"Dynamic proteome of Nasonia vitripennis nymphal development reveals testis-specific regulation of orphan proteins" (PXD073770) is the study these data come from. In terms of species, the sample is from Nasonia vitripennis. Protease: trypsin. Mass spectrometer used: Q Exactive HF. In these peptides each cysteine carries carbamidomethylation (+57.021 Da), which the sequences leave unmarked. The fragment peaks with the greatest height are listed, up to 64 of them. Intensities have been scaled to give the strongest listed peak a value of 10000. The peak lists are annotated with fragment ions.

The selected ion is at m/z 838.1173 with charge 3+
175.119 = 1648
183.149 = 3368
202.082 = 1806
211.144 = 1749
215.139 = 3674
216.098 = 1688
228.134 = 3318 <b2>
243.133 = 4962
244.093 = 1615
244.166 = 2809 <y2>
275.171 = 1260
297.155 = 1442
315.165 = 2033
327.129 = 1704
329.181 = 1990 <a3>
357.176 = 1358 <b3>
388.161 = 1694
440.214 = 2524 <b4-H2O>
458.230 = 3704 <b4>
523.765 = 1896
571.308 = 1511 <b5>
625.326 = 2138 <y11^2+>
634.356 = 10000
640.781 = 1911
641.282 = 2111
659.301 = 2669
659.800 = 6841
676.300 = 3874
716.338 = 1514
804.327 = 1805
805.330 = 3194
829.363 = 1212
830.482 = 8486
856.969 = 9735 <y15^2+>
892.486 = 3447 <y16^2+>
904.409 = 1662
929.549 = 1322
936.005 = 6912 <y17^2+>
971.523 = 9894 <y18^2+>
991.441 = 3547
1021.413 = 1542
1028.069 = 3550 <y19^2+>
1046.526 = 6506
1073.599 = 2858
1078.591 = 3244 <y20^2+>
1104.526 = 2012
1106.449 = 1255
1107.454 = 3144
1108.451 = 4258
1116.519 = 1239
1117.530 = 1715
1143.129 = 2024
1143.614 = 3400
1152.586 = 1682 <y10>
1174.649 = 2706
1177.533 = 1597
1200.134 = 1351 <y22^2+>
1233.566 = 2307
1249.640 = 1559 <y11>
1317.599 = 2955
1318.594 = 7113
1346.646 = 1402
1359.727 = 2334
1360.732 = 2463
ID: INETLASAPPRLPPPVEETQQPK
Estimated confidence: secure
Modifications: none
Chemical formula: C111H182N30O36
Theoretical neutral mass: 2511.3333 Da
Intensity explained: 31%
Backbone bonds with an ion: 11 of 22
Observed mass: 2511.330 Da